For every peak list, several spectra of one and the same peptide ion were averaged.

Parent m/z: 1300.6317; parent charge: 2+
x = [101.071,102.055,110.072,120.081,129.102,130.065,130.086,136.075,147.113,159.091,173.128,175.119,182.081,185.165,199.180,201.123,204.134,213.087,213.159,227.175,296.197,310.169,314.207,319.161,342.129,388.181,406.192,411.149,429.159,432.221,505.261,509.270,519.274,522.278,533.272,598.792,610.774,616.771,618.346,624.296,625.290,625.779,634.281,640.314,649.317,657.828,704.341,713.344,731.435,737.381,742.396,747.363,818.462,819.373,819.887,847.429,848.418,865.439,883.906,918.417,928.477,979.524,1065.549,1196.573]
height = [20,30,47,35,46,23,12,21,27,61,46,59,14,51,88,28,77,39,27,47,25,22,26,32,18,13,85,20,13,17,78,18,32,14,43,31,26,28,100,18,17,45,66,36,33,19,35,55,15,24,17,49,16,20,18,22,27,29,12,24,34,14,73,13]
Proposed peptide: RPNLFNWHMTQP(+15.99)DESILVSDGK (confidence 80%) or RPNLFNWHM(+15.99)TQPDESILVSDGK (confidence 20%)
Protein's organism: Escherichia coli
Labelled peaks, assuming the first: 618.346 y6, 406.192 y4, 505.261 y5, 204.134 y2, 159.091 immonium W, 713.344 b11++, 110.072 immonium H, 129.102 y1-H2O, 704.341 b11-H2O++, 120.081 immonium F, 928.477 b7, 319.161 y3, 102.055 immonium E, 147.113 y1, 314.207 internal SIL, 296.197 internal SIL-H2O, 101.071 immonium Q, 742.396 b6, 818.462 y8, 731.435 y7, 1196.573 b9, 388.181 y4-H2O, 130.086 y1-NH3

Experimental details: organism=Escherichia coli. Fragmentation technique: HCD.